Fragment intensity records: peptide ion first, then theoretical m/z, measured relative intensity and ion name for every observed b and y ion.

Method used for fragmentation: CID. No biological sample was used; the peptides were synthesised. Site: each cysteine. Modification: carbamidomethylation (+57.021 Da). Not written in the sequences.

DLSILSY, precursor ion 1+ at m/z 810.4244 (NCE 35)
	mz 269.113 rel_int 4 ann y2
	mz 316.150 rel_int 8 ann b3
	mz 382.197 rel_int 6 ann y3
	mz 429.234 rel_int 32 ann b4
	mz 495.281 rel_int 5 ann y4
	mz 542.318 rel_int 100 ann b5
	mz 582.313 rel_int 9 ann y5
	mz 629.350 rel_int 83 ann b6

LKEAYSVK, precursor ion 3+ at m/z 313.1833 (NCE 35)
	mz 147.113 rel_int 12 ann y1
	mz 167.110 rel_int 9 ann y3(2+)
	mz 221.637 rel_int 7 ann b4(2+)
	mz 242.186 rel_int 3 ann b2
	mz 246.181 rel_int 11 ann y2
	mz 248.642 rel_int 14 ann y4(2+)
	mz 284.160 rel_int 1 ann y5(2+)
	mz 303.168 rel_int 36 ann b5(2+)
	mz 333.213 rel_int 100 ann y3
	mz 346.684 rel_int 4 ann b6(2+)
	mz 348.682 rel_int 2 ann y6(2+)
	mz 371.229 rel_int 2 ann b3
	mz 396.219 rel_int 3 ann b7(2+)
	mz 412.729 rel_int 83 ann y7(2+)
	mz 442.266 rel_int 9 ann b4
	mz 496.277 rel_int 9 ann y4
	mz 605.329 rel_int 2 ann b5

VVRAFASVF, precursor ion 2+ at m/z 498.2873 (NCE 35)
	mz 166.086 rel_int 24 ann y1
	mz 199.144 rel_int 2 ann b2
	mz 213.645 rel_int 14 ann b4(2+)
	mz 265.155 rel_int 7 ann y2
	mz 352.187 rel_int 5 ann y3
	mz 355.245 rel_int 6 ann b3
	mz 366.214 rel_int 6 ann b7(2+)
	mz 415.748 rel_int 75 ann b8(2+)
	mz 423.224 rel_int 5 ann y4
	mz 426.282 rel_int 2 ann b4
	mz 573.351 rel_int 7 ann b5
	mz 641.329 rel_int 38 ann y6
	mz 644.388 rel_int 14 ann b6
	mz 731.420 rel_int 28 ann b7
	mz 797.430 rel_int 6 ann y7
	mz 830.488 rel_int 100 ann b8

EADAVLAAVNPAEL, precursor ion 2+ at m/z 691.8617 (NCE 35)
	mz 261.145 rel_int 1 ann y2
	mz 387.151 rel_int 1 ann b4
	mz 429.234 rel_int 18 ann y4
	mz 486.219 rel_int 11 ann b5
	mz 543.277 rel_int 64 ann y5
	mz 599.304 rel_int 15 ann b6
	mz 642.346 rel_int 19 ann y6
	mz 670.341 rel_int 100 ann b7
	mz 713.383 rel_int 85 ann y7
	mz 741.378 rel_int 16 ann b8
	mz 784.420 rel_int 15 ann y8
	mz 840.446 rel_int 72 ann b9
	mz 897.504 rel_int 18 ann y9
	mz 954.489 rel_int 19 ann b10
	mz 996.572 rel_int 2 ann y10
	mz 1122.579 rel_int 5 ann b12
	mz 1251.622 rel_int 4 ann b13

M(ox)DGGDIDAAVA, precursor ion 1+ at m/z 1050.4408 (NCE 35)
	mz 492.139 rel_int 3 ann b5
	mz 605.224 rel_int 3 ann b6
	mz 674.336 rel_int 1 ann y7
	mz 720.250 rel_int 9 ann b7
	mz 731.357 rel_int 3 ann y8
	mz 791.288 rel_int 11 ann b8
	mz 862.325 rel_int 37 ann b9
	mz 961.393 rel_int 100 ann b10

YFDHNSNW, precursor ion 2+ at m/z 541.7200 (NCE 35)
	mz 205.097 rel_int 41 ann y1
	mz 282.116 rel_int 3 ann b4(2+)
	mz 311.139 rel_int 6 ann b2
	mz 319.140 rel_int 9 ann y2
	mz 386.654 rel_int 2 ann y6(2+)
	mz 406.172 rel_int 3 ann y3
	mz 426.166 rel_int 5 ann b3
	mz 439.675 rel_int 9 ann b7(2+)
	mz 460.188 rel_int 3 ann y7(2+)
	mz 520.215 rel_int 12 ann y4
	mz 563.225 rel_int 6 ann b4
	mz 677.268 rel_int 11 ann b5
	mz 764.300 rel_int 16 ann b6
	mz 772.301 rel_int 16 ann y6
	mz 878.343 rel_int 100 ann b7
	mz 919.369 rel_int 5 ann y7

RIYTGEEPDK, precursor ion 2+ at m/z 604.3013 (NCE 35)
	mz 262.140 rel_int 8 ann y2
	mz 359.193 rel_int 44 ann y3
	mz 360.687 rel_int 7 ann b6(2+)
	mz 433.256 rel_int 3 ann b3
	mz 488.235 rel_int 14 ann y4
	mz 534.303 rel_int 4 ann b4
	mz 591.325 rel_int 4 ann b5
	mz 674.299 rel_int 3 ann y6
	mz 720.367 rel_int 50 ann b6
	mz 775.347 rel_int 3 ann y7
	mz 849.410 rel_int 100 ann b7
	mz 938.410 rel_int 3 ann y8
	mz 946.463 rel_int 2 ann b8
	mz 1051.494 rel_int 4 ann y9
	mz 1061.490 rel_int 29 ann b9

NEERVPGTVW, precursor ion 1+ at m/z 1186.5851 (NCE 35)
	mz 373.135 rel_int 1 ann b3
	mz 529.237 rel_int 15 ann b4
	mz 559.287 rel_int 11 ann y5
	mz 628.305 rel_int 11 ann b5
	mz 658.356 rel_int 3 ann y6
	mz 782.379 rel_int 2 ann b7
	mz 814.457 rel_int 32 ann y7
	mz 883.427 rel_int 4 ann b8
	mz 943.500 rel_int 100 ann y8
	mz 982.495 rel_int 19 ann b9
	mz 1072.542 rel_int 3 ann y9

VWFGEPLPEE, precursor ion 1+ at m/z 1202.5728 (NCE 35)
	mz 374.156 rel_int 19 ann y3
	mz 487.240 rel_int 1 ann y4
	mz 584.293 rel_int 58 ann y5
	mz 619.287 rel_int 7 ann b5
	mz 713.335 rel_int 2 ann y6
	mz 716.340 rel_int 3 ann b6
	mz 770.357 rel_int 11 ann y7
	mz 829.424 rel_int 100 ann b7
	mz 917.425 rel_int 27 ann y8
	mz 926.477 rel_int 4 ann b8
	mz 1055.520 rel_int 36 ann b9
	mz 1103.504 rel_int 3 ann y9

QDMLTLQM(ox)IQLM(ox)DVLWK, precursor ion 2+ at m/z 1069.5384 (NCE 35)
	mz 333.192 rel_int 14 ann y2
	mz 375.133 rel_int 9 ann b3
	mz 446.276 rel_int 36 ann y3
	mz 488.217 rel_int 8 ann b4
	mz 524.778 rel_int 2 ann y8(2+)
	mz 545.345 rel_int 16 ann y4
	mz 589.265 rel_int 7 ann b5
	mz 660.372 rel_int 26 ann y5
	mz 702.349 rel_int 14 ann b6
	mz 718.867 rel_int 6 ann y11(2+)
	mz 775.409 rel_int 5 ann y12(2+)
	mz 807.407 rel_int 38 ann y6
	mz 825.933 rel_int 12 ann y13(2+)
	mz 830.408 rel_int 16 ann b7
	mz 882.475 rel_int 9 ann y14(2+)
	mz 920.491 rel_int 63 ann y7
	mz 947.996 rel_int 22 ann y15(2+)
	mz 977.443 rel_int 19 ann b8
	mz 1005.509 rel_int 11 ann y16(2+)
	mz 1048.550 rel_int 100 ann y8
	mz 1090.527 rel_int 16 ann b9
	mz 1161.634 rel_int 59 ann y9
	mz 1218.586 rel_int 19 ann b10
	mz 1308.669 rel_int 78 ann y10
	mz 1331.670 rel_int 14 ann b11
	mz 1436.728 rel_int 95 ann y11
	mz 1478.705 rel_int 11 ann b12
	mz 1549.812 rel_int 39 ann y12
	mz 1593.732 rel_int 8 ann b13
	mz 1650.859 rel_int 40 ann y13
	mz 1692.801 rel_int 27 ann b14
	mz 1763.943 rel_int 8 ann y14
	mz 1805.885 rel_int 20 ann b15
	mz 1894.984 rel_int 5 ann y15
	mz 1991.964 rel_int 4 ann b16

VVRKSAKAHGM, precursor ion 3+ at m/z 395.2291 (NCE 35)
	mz 150.058 rel_int 7 ann y1
	mz 199.144 rel_int 9 ann b2
	mz 207.080 rel_int 21 ann y2
	mz 242.174 rel_int 3 ann b4(2+)
	mz 272.139 rel_int 3 ann y5(2+)
	mz 285.690 rel_int 9 ann b5(2+)
	mz 307.658 rel_int 5 ann y6(2+)
	mz 321.208 rel_int 9 ann b6(2+)
	mz 344.139 rel_int 7 ann y3
	mz 351.174 rel_int 66 ann y7(2+)
	mz 355.245 rel_int 5 ann b3
	mz 385.256 rel_int 33 ann b7(2+)
	mz 415.176 rel_int 7 ann y4
	mz 420.774 rel_int 5 ann b8(2+)
	mz 483.340 rel_int 36 ann b4
	mz 489.304 rel_int 100 ann b9(2+)
	mz 493.272 rel_int 34 ann y9(2+)
	mz 517.815 rel_int 59 ann b10(2+)
	mz 543.271 rel_int 41 ann y5
	mz 570.372 rel_int 3 ann b5
	mz 614.308 rel_int 9 ann y6
	mz 641.409 rel_int 2 ann b6
	mz 701.340 rel_int 2 ann y7
	mz 769.504 rel_int 3 ann b7

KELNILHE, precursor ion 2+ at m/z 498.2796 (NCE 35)
	mz 148.060 rel_int 2 ann y1
	mz 243.140 rel_int 2 ann b4(2+)
	mz 258.145 rel_int 5 ann b2
	mz 285.119 rel_int 40 ann y2
	mz 299.682 rel_int 1 ann b5(2+)
	mz 313.169 rel_int 1 ann y5(2+)
	mz 356.224 rel_int 1 ann b6(2+)
	mz 371.229 rel_int 6 ann b3
	mz 398.203 rel_int 18 ann y3
	mz 424.753 rel_int 100 ann b7(2+)
	mz 434.232 rel_int 30 ann y7(2+)
	mz 485.272 rel_int 3 ann b4
	mz 511.287 rel_int 6 ann y4
	mz 598.356 rel_int 10 ann b5
	mz 625.330 rel_int 11 ann y5
	mz 711.440 rel_int 53 ann b6
	mz 738.414 rel_int 35 ann y6
	mz 848.499 rel_int 8 ann b7
	mz 867.457 rel_int 46 ann y7

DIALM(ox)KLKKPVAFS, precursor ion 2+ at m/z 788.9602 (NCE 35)
	mz 229.118 rel_int 3 ann b2
	mz 300.155 rel_int 14 ann b3
	mz 413.239 rel_int 9 ann b4
	mz 423.224 rel_int 3 ann y4
	mz 509.326 rel_int 3 ann y9(2+)
	mz 520.277 rel_int 29 ann y5
	mz 560.275 rel_int 14 ann b5
	mz 577.852 rel_int 3 ann b10(2+)
	mz 582.844 rel_int 9 ann y10(2+)
	mz 627.386 rel_int 23 ann b11(2+)
	mz 639.386 rel_int 6 ann y11(2+)
	mz 648.372 rel_int 37 ann y6
	mz 662.905 rel_int 29 ann b12(2+)
	mz 674.905 rel_int 26 ann y12(2+)
	mz 688.370 rel_int 9 ann b6
	mz 731.447 rel_int 34 ann y13(2+)
	mz 736.439 rel_int 100 ann b13(2+)
	mz 776.466 rel_int 26 ann y7
	mz 801.454 rel_int 14 ann b7
	mz 889.551 rel_int 20 ann y8
	mz 929.549 rel_int 17 ann b8
	mz 1017.646 rel_int 14 ann y9
	mz 1057.644 rel_int 40 ann b9
	mz 1164.681 rel_int 6 ann y10